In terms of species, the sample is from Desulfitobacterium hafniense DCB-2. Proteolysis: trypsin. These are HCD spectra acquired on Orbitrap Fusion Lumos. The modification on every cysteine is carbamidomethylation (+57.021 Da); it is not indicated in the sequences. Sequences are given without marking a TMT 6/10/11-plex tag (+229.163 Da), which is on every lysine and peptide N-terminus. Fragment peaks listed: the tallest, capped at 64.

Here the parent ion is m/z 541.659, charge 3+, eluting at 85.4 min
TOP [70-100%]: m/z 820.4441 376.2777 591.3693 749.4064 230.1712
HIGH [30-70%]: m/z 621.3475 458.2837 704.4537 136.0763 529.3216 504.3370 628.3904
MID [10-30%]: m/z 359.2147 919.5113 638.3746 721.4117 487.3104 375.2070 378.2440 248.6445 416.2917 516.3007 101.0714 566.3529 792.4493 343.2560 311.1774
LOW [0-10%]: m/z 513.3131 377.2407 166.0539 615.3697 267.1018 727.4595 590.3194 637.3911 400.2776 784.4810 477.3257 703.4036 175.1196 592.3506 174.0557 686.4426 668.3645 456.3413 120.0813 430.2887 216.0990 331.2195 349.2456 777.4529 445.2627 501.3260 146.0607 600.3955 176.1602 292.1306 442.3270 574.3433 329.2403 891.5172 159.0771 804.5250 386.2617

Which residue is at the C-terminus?
K = lysine.

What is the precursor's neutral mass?
Using (m/z − 1.00728) × 3, the mass is 1621.955 Da.

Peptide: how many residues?
10 residues in total.

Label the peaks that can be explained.
376.2777 is y1; 504.3370 is y2; 591.3693 is y3; 704.4537 is y4; 359.2147 is b1; 458.2837 is b2; 621.3475 is b3; 749.4064 is b4; 820.4441 is b5; 919.5113 is b6; 487.3104 is y2-NH3; 574.3433 is y3-NH3; 686.4426 is y4-H2O; 331.2195 is a1; 430.2887 is a2; 721.4117 is a4; 792.4493 is a5; 891.5172 is a6; 216.0990 is int(SQ); 292.1306 is int(YQ); 101.0714 is Q immonium; 136.0763 is Y immonium; 230.1712 is cleaved tag

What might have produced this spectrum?
EVYQAVLSQK
ID confidence: 0.99
Also possible: none in contention

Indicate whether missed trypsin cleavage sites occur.
Missed cleavages: none.

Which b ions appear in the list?
b1, b2, b3, b4, b5 and b6.

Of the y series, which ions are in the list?
y1, y2, y3 and y4.